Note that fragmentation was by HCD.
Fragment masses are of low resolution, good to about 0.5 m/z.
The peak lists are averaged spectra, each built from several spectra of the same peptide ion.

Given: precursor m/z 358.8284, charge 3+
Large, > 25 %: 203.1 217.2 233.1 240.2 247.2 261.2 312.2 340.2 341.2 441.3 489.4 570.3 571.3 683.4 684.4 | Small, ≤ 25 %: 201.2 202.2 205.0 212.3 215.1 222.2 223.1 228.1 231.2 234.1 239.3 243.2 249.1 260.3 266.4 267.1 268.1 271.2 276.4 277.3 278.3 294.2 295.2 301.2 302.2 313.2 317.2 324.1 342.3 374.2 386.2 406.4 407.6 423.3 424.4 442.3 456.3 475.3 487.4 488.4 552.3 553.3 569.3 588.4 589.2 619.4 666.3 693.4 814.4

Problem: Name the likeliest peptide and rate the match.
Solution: MEMLEEHR, probability 0.99

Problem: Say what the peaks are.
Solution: 233.1 a2, 261.2 b2, 294.2 y2-H2O, 312.2 y2, 407.6 y6 2+, 441.3 y3, 442.3 y3 isotope, 570.3 y4, 571.3 y4 isotope, 683.4 y5, 684.4 y5 isotope, 814.4 y6